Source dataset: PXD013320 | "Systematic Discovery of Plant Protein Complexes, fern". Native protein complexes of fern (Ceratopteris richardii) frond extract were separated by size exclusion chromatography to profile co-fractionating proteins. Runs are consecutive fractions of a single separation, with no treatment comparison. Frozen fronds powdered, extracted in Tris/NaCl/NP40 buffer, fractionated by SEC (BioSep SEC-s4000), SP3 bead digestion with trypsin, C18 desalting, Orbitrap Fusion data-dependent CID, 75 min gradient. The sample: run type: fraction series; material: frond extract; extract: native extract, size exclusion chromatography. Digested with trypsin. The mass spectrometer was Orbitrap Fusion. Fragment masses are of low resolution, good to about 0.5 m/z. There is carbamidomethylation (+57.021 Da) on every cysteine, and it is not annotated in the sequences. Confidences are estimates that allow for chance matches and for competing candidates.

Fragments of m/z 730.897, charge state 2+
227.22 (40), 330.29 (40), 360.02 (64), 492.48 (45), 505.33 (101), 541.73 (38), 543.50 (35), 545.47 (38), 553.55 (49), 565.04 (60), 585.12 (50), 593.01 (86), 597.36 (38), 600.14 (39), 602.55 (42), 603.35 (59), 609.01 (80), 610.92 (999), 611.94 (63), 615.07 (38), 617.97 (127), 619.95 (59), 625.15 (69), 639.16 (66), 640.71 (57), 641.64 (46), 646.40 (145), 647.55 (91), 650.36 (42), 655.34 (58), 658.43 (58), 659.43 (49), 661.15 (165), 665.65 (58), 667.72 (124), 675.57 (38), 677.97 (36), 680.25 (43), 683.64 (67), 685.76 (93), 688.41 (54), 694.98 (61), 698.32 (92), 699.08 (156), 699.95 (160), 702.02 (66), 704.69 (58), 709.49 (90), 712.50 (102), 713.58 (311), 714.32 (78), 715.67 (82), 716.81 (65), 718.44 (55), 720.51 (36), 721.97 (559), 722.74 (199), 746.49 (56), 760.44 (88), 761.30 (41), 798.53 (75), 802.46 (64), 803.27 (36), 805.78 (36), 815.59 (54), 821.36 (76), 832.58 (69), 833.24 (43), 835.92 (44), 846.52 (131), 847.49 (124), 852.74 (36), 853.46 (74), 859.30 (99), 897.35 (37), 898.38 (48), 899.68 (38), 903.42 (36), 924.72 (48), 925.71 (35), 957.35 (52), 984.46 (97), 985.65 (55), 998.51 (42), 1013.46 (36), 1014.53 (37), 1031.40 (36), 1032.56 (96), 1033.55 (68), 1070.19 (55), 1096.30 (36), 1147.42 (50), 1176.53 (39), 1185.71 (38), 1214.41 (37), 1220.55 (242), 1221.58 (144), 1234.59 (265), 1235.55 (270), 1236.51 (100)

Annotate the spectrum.
  227.22 b2
  545.47 y5
  597.36 b6-H2O
  617.97 y12(2+)
  646.40 y6
  698.32 b7-H2O
  721.97 parent-H2O(2+)
  846.52 y8
  898.38 b9-H2O
  1013.46 b10-H2O
  1031.40 b10
  1032.56 y10
  1033.55 y10+i
  1234.59 y12

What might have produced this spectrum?
ILSDGETVTDLAVK
Match confidence: 0.99

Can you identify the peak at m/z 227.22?
m/z 227.22 corresponds to b2, i.e. the first 2 residues (IL), charge 1+.

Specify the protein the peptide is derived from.
beta-ketoacyl-[acyl-carrier-protein] synthase III (KP509_02G107200, A0A8T2V9F8), residues 131 to 144.

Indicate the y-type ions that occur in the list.
y5, y6, y8, y10 and y12.